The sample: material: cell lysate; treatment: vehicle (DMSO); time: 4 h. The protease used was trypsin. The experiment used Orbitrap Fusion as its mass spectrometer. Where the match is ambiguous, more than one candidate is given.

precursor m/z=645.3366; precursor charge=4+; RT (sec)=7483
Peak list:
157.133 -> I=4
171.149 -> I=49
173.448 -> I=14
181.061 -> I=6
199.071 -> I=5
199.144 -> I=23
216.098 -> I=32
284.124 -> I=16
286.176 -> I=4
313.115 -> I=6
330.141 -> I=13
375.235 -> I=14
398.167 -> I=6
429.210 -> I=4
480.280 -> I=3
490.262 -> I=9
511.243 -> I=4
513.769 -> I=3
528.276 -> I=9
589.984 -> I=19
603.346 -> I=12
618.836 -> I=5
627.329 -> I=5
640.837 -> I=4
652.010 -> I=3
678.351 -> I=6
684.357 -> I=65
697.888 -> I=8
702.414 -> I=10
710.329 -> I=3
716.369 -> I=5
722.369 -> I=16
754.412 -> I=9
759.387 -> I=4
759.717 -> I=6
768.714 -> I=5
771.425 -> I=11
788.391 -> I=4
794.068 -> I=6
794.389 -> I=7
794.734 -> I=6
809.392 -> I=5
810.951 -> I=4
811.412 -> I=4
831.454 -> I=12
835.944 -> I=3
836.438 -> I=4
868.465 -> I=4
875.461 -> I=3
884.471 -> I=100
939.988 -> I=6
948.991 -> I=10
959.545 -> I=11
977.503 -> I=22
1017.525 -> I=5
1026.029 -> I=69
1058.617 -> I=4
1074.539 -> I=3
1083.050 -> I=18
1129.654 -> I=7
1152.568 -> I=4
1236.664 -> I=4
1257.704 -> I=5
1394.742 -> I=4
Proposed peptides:
#1 VVSQNPGEPEFHQAVKEVLDSLR [secure]
Mods: none; Elemental formula: C113H180N32O37; Precursor error: -0.6 ppm; Matched intensity: 82%; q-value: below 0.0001
Assigned peaks: 171.149 [a2]; 199.144 [b2]; 216.098 [internal-SQ]; 284.124 [internal-PGE]; 286.176 [b3]; 330.141 [internal-SQN]; 375.235 [y3]; 398.167 [internal-NPGE]; 429.210 [internal-VSQN]; 480.280 [y8²⁺]; 490.262 [y4]; 528.276 [b5]; 589.984 [y15³⁺]; 603.346 [y5]; 640.837 [parent-H2O⁴⁺]; 652.010 [y17³⁺]; 684.357 [y18³⁺]; 697.888 [y12²⁺]; 702.414 [y6]; 710.329 [internal-PEFHQA]; 722.369 [y19³⁺]; 771.425 [y13²⁺]; 794.068 [y21³⁺]; 831.454 [y7]; 835.944 [y14²⁺]; 836.438 [y14²⁺ 13C]; 875.461 [y15-H2O²⁺]; 884.471 [y15²⁺]; 939.988 [y16-H2O²⁺]; 948.991 [y16²⁺]; 959.545 [y8]; 977.503 [y17²⁺]; 1017.525 [y18-NH3²⁺]; 1026.029 [y18²⁺]; 1058.617 [y9]; 1074.539 [y19-NH3²⁺]; 1083.050 [y19²⁺]; 1129.654 [y10]; 1257.704 [y11]